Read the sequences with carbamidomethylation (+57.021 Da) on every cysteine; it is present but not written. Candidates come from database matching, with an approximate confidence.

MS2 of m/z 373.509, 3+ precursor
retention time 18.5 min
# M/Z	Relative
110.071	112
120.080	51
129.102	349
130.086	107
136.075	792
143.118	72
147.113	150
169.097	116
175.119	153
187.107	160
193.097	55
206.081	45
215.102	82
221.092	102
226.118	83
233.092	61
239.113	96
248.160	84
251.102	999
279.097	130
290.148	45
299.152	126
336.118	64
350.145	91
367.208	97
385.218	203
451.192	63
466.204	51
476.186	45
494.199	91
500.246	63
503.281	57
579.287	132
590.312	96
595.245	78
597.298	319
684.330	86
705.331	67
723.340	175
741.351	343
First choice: VDYGSPDHTK - almost certain
Chemical formula: C48H71N13O18
Theoretical neutral mass: 1117.5040 Da
Matched intensity: 82%
Bond coverage: 8 of 9
From protein: Thioredoxin-like protein 4B (TXNL4B, Q9NX01)
Location: 92-101
Protein's organism: Homo sapiens
Precursor neutral mass: 1117.505 Da
Order not shown by the fragments: V1-D2
Labelled peaks: y1 147.113; y2 248.160; y3 385.218; y4 500.246; y5 597.298; y5++ 299.152; y6 684.330; y7 741.351; b2 215.102; y1-H2O 129.102; y1-NH3 130.086; y3-H2O 367.208; y5-H2O 579.287; y5-H2O++ 290.148; y7-H2O 723.340; a2 187.107; internal-YG-CO 193.097; internal-YG 221.092; internal-HT 239.113; internal-DY-CO 251.102; internal-DY 279.097; internal-DYG 336.118; internal-PDH 350.145; internal-PDHT 451.192; Imm-H 110.071; Imm-Y 136.075

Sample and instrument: The sample was taken from Homo sapiens. Conditions of this sample: clinical group: histologically normal; time: adult; material: platelets; extract: SDS-PAGE gel protein fractionation; method: gel fractionation, LTQ Orbitrap Elite; fraction: 21. Proteolytic enzyme: trypsin. Tandem mass spectra were obtained by HCD.